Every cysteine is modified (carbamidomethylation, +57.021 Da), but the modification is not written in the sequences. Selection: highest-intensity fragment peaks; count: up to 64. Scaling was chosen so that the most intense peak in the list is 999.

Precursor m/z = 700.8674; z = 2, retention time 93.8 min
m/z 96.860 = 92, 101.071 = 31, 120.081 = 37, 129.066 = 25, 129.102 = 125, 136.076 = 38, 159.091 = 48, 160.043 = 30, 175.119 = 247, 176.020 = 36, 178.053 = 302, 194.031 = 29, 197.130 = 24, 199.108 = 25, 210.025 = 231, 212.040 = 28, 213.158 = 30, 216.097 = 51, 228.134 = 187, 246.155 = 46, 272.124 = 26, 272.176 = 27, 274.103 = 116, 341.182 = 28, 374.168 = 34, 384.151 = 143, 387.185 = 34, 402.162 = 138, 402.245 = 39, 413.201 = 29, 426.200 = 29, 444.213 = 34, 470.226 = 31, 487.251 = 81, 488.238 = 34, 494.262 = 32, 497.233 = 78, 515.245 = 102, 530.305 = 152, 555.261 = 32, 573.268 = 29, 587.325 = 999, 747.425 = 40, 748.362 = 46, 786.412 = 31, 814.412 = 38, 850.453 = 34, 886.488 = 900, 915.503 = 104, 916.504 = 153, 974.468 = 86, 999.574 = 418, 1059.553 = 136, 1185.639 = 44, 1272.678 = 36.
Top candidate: GASGELWIGGAGVAR
Confidence in the match: almost certain
Calculated mass: 1399.7208 Da; Organism: Pseudomonas aeruginosa; Precursor neutral mass: 1399.720 Da; Residues whose order the peaks leave open: G1-A2, G4-E5, W7-I8, G10-A11, G12-V13
Peak identities:
m/z 96.860 = 92 (unassigned), 101.071 = 31 (a2), 120.081 = 37 (unassigned), 129.066 = 25 (b2), 129.102 = 125 (unassigned), 136.076 = 38 (unassigned), 159.091 = 48 (Imm-W), 160.043 = 30 (unassigned), 175.119 = 247 (y1), 176.020 = 36 (unassigned), 178.053 = 302 (unassigned), 194.031 = 29 (unassigned), 197.130 = 24 (unassigned), 199.108 = 25 (unassigned), 210.025 = 231 (unassigned), 212.040 = 28 (unassigned), 213.158 = 30 (unassigned), 216.097 = 51 (b3), 228.134 = 187 (int IGG), 246.155 = 46 (y2), 272.124 = 26 (unassigned), 272.176 = 27 (unassigned), 274.103 = 116 (int SGE), 341.182 = 28 (unassigned), 374.168 = 34 (a5), 384.151 = 143 (b5-H2O), 387.185 = 34 (int SGEL), 402.162 = 138 (b5), 402.245 = 39 (y4), 413.201 = 29 (unassigned), 426.200 = 29 (unassigned), 444.213 = 34 (unassigned), 470.226 = 31 (unassigned), 487.251 = 81 (a6), 488.238 = 34 (unassigned), 494.262 = 32 (unassigned), 497.233 = 78 (b6-H2O), 515.245 = 102 (b6), 530.305 = 152 (y6), 555.261 = 32 (unassigned), 573.268 = 29 (unassigned), 587.325 = 999 (y7), 747.425 = 40 (unassigned), 748.362 = 46 (unassigned), 786.412 = 31 (a8), 814.412 = 38 (b8), 850.453 = 34 (unassigned), 886.488 = 900 (y9), 915.503 = 104 (unassigned), 916.504 = 153 (unassigned), 974.468 = 86 (unassigned), 999.574 = 418 (y10), 1059.553 = 136 (unassigned), 1185.639 = 44 (y12), 1272.678 = 36 (y13).

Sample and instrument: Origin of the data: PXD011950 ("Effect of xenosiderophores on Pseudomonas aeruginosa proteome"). This sample is of Pseudomonas aeruginosa PAO1 origin. Conditions of this sample: strain: PAO1; material: cell lysate; medium: iron-starvation medium. The protein sample was treated with trypsin for digestion. Source instrument: Q Exactive.